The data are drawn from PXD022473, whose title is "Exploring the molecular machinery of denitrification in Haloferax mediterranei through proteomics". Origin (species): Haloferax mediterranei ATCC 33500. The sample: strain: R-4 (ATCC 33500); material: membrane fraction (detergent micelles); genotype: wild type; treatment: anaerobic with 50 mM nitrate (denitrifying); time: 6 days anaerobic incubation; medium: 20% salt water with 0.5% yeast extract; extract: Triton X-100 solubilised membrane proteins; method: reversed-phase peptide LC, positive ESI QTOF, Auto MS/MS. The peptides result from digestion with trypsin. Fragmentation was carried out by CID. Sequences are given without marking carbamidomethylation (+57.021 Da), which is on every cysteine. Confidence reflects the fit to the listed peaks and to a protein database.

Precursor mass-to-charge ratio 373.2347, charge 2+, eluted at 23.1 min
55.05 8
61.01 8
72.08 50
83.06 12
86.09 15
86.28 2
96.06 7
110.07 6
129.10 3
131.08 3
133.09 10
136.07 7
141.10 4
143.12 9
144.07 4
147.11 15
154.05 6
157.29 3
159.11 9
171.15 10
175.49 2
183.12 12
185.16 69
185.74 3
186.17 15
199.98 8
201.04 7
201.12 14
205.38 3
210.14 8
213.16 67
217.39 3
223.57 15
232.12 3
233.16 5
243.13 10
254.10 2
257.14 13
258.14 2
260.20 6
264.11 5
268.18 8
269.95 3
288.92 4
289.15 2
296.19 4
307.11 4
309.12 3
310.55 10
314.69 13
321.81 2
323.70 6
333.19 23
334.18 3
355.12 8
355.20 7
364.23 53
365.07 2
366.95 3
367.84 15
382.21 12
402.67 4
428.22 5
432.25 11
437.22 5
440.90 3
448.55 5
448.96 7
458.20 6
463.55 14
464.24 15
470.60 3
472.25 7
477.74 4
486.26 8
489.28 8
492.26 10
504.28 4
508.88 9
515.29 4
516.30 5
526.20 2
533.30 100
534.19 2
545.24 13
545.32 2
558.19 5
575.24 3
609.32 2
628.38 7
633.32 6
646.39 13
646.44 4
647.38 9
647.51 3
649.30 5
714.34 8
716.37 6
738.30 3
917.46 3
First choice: VLTVGTR
Confidence: 95%
Mods: none
Chemical formula: C32H60N10O10
Monoisotopic mass: 744.4494 Da
Mass error: +7.3 ppm
Intensity explained: 44%
Bond coverage: 4 of 6
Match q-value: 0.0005
Precursor neutral mass: 744.455 Da
Residues the ladder does not order: G5-R7
Labelled peaks: 72.08 -> V immonium, 185.16 -> a2, 201.12 -> int(TV), 213.16 -> b2, 296.19 -> b3-H2O, 314.69 -> y6-H2O^2, 323.70 -> y6^2, 333.19 -> y3, 364.23 -> p-H2O^2, 432.25 -> y4, 533.30 -> y5, 628.38 -> y6-H2O, 646.39 -> y6